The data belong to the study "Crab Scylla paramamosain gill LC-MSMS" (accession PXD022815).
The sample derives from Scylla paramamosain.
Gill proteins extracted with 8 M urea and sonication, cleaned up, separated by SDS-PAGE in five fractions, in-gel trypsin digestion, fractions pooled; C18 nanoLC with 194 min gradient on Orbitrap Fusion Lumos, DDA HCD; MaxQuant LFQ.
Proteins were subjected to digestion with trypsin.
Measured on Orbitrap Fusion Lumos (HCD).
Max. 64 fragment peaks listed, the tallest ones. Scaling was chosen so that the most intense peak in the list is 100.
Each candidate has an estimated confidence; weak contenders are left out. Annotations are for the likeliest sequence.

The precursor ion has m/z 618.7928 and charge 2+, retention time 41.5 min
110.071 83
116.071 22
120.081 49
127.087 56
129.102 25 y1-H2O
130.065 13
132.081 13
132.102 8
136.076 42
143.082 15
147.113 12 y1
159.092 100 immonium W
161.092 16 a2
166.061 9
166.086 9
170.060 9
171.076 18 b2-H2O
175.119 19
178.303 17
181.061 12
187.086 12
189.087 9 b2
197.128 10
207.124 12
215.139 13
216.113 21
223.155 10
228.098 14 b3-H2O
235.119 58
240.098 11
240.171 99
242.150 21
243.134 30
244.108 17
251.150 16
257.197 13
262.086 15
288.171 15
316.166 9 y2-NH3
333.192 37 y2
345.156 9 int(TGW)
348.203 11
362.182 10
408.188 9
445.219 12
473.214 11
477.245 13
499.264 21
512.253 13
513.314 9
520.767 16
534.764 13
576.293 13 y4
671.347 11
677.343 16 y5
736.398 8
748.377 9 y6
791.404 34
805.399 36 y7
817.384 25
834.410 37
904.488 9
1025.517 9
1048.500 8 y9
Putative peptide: STGWGATGWWK (very high)
Mods: none | Chemical formula: C59H77N15O15 | Intensity explained: 24% | Backbone bonds with an ion: 7 of 10 | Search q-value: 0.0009 | Precursor neutral mass: 1235.571 Da | Peptide ends: one end was not made by the enzyme